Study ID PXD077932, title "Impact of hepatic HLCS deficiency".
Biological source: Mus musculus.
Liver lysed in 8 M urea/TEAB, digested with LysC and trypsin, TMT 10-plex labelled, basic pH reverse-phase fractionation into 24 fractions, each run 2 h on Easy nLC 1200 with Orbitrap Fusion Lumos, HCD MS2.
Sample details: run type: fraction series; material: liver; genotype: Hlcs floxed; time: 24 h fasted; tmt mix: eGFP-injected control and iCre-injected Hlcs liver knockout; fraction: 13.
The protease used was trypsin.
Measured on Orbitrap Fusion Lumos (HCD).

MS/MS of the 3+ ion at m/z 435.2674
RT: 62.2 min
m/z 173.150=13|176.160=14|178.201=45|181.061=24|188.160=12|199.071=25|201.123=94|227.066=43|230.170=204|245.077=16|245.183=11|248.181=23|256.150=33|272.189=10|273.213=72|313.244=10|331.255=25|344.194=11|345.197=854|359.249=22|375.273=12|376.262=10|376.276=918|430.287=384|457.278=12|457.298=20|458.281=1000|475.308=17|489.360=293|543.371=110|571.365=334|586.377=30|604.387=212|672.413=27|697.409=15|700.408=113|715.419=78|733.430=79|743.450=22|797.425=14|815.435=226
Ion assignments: 376.276 -> y1 +K(tmt), 489.360 -> y2 +L, 245.183 -> y2²⁺, 604.387 -> y3 +D, 733.430 -> y4 +E, 345.197 -> b1 +(tmt)-D, 458.281 -> b2 +L, 571.365 -> b3 +I, 700.408 -> b4 +E, 815.435 -> b5 +D, 359.249 -> y1-NH3, 586.377 -> y3-H2O, 715.419 -> y4-H2O, 797.425 -> b5-H2O, 430.287 -> a2, 543.371 -> a3, 672.413 -> a4, 227.066 -> internal ED-H2O, 245.077 -> internal ED, 230.170 -> cleaved tag
Sequences that fit: {"(tmt)-DLIEDLK(tmt)": "secure, 99%"}
Chemical formula: C53[13C]8H104N10[15N]2O18 | Error: +0.2 ppm | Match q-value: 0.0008 | Residues whose order the peaks leave open: none